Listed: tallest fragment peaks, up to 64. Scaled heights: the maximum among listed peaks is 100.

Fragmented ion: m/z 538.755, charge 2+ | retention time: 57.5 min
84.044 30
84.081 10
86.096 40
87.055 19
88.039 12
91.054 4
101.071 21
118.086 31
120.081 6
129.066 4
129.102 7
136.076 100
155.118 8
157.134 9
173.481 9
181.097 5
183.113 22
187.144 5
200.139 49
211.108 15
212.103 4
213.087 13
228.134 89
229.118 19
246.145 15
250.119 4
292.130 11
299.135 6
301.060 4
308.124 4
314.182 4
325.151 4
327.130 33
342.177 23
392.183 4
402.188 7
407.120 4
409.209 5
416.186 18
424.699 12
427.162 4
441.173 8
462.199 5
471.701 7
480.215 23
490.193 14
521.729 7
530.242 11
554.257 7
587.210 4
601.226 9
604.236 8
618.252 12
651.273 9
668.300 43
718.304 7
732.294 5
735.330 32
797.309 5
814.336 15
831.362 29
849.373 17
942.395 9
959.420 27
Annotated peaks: 84.044 -> Q-NH3 immonium; 86.096 -> L/I immonium; 87.055 -> a1; 88.039 -> D immonium; 101.071 -> Q immonium; 118.086 -> y1; 136.076 -> Y immonium; 200.139 -> a2; 211.108 -> b2-NH3; 212.103 -> int. NP; 213.087 -> int. PD; 228.134 -> b2; 229.118 -> y2-NH3; 246.145 -> y2; 292.130 -> int. YQ; 314.182 -> a3; 325.151 -> b3-NH3; 327.130 -> int. NPD; 342.177 -> b3; 392.183 -> y3-NH3; 409.209 -> y3; 441.173 -> int. NPDN; 490.193 -> int. PDNY; 530.242 -> p-NH3++; 554.257 -> b5; 618.252 -> int. PDNYQ; 651.273 -> b6-NH3; 668.300 -> b6; 718.304 -> y6-NH3; 735.330 -> y6; 814.336 -> b7-NH3; 831.362 -> b7; 849.373 -> y7; 942.395 -> b8-NH3; 959.420 -> b8
Suggested sequence: NLNPDNYQV (confident, 99%)
Modified residues: none
Calculated mass: 1075.4934 Da
Share of listed intensity explained: 78%
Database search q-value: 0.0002
From protein: Unconventional myosin-IXa (MYO9A, B2RTY4)
Position in protein: 988-996
Protein's organism: Homo sapiens

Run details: Sample: Homo sapiens. Conditions of this sample: run type: fraction series; strain: SK-N-MC expressing HLA-A*02:01; material: cells; health: Ewing sarcoma; treatment: interferon gamma; dose: 100 IU/mL; time: 24 h; extract: HLA class I peptides (bb7.2 immunoprecipitation); fraction: 5. The peptides under study were measured in the absence of a protease digestion step. Instrument and fragmentation method: Orbitrap Fusion, HCD.